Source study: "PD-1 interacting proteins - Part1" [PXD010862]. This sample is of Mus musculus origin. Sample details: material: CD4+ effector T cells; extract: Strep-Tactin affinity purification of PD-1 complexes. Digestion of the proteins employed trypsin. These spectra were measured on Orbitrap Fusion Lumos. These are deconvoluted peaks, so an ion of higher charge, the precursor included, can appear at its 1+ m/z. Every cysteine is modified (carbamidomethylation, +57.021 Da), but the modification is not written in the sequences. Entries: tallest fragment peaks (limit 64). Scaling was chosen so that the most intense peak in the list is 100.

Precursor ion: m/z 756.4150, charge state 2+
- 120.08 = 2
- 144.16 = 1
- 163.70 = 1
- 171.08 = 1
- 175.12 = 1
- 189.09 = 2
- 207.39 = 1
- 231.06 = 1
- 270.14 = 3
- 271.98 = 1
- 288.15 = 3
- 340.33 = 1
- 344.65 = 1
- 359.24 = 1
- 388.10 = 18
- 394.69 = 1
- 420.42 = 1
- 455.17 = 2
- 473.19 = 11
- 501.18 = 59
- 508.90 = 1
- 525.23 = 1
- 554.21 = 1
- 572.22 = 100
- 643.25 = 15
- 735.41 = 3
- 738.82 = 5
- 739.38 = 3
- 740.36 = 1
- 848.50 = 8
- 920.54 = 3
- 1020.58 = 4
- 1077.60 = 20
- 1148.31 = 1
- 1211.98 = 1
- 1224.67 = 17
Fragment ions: 175.12 = y1 +R; 359.24 = y3 +AL; 735.41 = y6 +NYV; 848.50 = y7 +L; 1020.58 = y9 +TA; 1077.60 = y10 +G; 1224.67 = y11 +F; 189.09 = b2 +ST; 288.15 = b3 +V; 171.08 = b2-H2O; 270.14 = b3-H2O; 120.08 = immonium F
Ranking:
1. STVFGTALNYVALR	very high
Modifications: none; Explained intensity: 21%; Protein's organism: Mus musculus; Measured neutral mass: 1510.815 Da; Residues the ladder does not order: S1-T2, T6-A7, N9-V11, A12-L13